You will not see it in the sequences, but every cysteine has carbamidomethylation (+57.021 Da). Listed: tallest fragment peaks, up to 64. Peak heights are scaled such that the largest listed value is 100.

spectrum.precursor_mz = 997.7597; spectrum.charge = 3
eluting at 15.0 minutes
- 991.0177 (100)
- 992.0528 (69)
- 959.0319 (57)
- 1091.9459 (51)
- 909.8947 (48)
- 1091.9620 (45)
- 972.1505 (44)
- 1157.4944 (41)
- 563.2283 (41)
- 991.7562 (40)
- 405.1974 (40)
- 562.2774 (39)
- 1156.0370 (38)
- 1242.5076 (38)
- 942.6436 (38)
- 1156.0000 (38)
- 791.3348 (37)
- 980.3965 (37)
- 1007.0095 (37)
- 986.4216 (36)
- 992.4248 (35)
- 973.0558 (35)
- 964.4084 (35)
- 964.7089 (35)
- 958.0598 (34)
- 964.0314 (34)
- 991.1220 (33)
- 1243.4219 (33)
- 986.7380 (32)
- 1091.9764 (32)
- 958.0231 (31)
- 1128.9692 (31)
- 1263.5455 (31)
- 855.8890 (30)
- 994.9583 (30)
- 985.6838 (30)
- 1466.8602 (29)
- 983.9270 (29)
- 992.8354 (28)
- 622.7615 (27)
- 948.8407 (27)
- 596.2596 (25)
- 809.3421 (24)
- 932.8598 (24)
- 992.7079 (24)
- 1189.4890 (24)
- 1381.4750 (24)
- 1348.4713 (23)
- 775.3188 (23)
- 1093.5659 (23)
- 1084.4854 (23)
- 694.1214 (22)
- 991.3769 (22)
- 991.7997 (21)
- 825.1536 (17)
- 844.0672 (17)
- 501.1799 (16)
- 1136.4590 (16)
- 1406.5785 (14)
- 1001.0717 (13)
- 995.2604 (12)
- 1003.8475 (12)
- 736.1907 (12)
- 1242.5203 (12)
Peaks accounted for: y11++ 563.23; y20++ 1091.96; y21++ 1156.00; y23++ 1263.55; b7 809.34; y15-NH3++ 775.32; b7-H2O 791.33; parent-H2O+++ 991.76
Possible sequences: {"QSSYSQQPYNNQGQQQNM[Oxidation]ESSGSQGGR": "60%", "something else": "40%"}

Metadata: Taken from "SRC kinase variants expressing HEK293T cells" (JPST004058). Source organism: Homo sapiens. Sample details: strain: HEK293T; material: cell lysate; extract: TiO2 phosphopeptide enrichment. For digestion, trypsin was used.